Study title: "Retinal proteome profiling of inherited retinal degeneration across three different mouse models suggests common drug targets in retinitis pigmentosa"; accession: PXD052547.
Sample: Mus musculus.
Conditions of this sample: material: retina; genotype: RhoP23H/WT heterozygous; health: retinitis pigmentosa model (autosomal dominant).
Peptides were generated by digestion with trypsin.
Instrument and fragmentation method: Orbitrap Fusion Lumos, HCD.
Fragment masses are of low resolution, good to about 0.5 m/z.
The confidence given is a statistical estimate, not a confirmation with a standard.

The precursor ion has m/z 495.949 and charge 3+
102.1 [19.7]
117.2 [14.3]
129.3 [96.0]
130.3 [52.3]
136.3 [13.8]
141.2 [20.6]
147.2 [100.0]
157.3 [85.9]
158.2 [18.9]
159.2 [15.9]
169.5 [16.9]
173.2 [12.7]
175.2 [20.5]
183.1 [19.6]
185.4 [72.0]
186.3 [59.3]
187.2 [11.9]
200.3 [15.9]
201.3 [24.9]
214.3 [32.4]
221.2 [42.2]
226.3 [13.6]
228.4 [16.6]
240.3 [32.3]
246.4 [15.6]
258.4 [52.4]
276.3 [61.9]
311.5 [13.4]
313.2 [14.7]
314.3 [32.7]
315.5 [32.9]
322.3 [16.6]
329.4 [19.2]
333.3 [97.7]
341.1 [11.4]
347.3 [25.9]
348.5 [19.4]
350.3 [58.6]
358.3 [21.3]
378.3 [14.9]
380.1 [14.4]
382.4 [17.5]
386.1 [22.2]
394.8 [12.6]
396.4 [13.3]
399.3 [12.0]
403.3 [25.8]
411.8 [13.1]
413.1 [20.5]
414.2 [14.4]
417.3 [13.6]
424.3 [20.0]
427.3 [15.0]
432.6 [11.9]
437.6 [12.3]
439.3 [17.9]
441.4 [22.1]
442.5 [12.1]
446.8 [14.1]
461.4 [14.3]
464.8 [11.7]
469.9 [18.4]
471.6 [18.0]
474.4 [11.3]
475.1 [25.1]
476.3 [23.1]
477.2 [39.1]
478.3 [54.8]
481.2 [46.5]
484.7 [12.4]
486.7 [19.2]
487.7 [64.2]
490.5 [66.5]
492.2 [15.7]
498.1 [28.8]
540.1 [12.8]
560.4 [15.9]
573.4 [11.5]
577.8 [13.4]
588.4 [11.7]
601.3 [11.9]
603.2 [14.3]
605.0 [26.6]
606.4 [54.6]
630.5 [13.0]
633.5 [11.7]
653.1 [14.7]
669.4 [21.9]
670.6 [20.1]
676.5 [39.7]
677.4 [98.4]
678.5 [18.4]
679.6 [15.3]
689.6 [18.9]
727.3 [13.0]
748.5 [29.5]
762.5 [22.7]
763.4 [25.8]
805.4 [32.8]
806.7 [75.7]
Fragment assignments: 147.2 = y1 +K | 102.1 = a1
Candidate sequences:
1) EQTAVQISQALGLK (tentative, 55%)
2) none of these (tentative, 45%)
Precursor neutral mass: 1484.825 Da